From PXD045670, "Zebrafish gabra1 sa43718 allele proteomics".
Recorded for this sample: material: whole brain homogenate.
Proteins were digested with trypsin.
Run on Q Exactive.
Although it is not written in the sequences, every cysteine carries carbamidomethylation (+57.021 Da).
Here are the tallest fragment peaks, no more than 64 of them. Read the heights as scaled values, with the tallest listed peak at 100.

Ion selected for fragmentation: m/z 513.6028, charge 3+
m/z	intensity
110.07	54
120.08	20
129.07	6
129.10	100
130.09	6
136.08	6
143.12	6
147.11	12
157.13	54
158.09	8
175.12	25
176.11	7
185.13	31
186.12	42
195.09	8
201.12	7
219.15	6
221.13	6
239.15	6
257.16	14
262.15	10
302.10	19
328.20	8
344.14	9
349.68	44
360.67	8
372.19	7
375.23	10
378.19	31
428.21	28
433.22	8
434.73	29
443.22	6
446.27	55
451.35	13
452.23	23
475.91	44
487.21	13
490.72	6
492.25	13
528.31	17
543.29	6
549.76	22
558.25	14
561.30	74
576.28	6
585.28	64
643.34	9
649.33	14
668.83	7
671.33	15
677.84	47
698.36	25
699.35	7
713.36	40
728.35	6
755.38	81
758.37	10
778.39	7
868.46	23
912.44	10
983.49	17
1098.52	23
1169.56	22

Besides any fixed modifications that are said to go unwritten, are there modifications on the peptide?
None to report.

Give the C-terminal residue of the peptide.
The residue is arginine (R).

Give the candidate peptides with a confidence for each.
IAGKADDIGHDALSR - high

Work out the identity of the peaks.
- y1, 175.12
- y2, 262.15
- y3, 375.23
- y4, 446.27
- y5, 561.30
- y6, 698.36
- y6²⁺, 349.68
- y7, 755.38
- y7²⁺, 378.19
- y8, 868.46
- y8²⁺, 434.73
- y9, 983.49
- y9²⁺, 492.25
- y10, 1098.52
- y10²⁺, 549.76
- y11, 1169.56
- y11²⁺, 585.28
- y12²⁺, 649.33
- y12³⁺, 433.22
- y13²⁺, 677.84
- y13³⁺, 452.23
- y14²⁺, 713.36
- y14³⁺, 475.91
- b2, 185.13
- b7, 671.33
- y1-NH3, 158.09
- y5-H2O, 543.29
- y11-H2O²⁺, 576.28
- y13-H2O²⁺, 668.83
- a2, 157.13
- a7, 643.34
- AG internal, 129.07
- GK internal, 186.12
- GH internal, 195.09
- LS internal, 201.12
- AGK internal, 257.16
- ADD internal, 302.10
- AGKA internal, 328.20
- GKAD internal, 372.19
- H immonium, 110.07